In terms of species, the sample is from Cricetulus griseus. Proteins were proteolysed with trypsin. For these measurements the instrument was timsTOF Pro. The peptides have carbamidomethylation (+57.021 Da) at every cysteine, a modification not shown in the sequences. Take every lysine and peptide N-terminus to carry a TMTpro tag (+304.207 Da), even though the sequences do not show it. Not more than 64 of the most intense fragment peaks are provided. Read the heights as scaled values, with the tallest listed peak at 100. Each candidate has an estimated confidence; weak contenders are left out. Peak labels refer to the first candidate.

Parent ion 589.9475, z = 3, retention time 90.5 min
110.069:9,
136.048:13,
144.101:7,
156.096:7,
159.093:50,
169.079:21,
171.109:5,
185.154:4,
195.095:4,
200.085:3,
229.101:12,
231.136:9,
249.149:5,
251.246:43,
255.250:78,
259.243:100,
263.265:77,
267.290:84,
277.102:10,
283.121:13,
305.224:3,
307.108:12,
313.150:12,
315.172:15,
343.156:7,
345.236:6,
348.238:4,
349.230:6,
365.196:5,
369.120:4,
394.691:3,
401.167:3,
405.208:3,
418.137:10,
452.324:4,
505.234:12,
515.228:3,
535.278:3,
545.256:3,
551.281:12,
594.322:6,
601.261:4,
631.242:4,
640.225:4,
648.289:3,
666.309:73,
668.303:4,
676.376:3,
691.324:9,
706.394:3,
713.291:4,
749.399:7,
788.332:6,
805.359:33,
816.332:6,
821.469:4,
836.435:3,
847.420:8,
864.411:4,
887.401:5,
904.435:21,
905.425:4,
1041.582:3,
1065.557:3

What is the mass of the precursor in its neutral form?
(m/z − 1.00728) × 3 = 1766.821 Da.

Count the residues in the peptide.
It contains 12 residues.

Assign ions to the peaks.
b3 (666.31); immonium W (159.09); y6 (805.36); y7 (904.44); y4 (505.23); b2 (551.28); y5 (691.32); y6-NH3 (788.33); y7-NH3 (887.40); b5 (864.41)

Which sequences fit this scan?
MDDPTVNWSNER (confident)

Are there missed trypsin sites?
Zero.

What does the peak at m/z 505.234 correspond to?
What appears at m/z 505.234 is y4, namely the last 4 residues (SNER), charge 1+.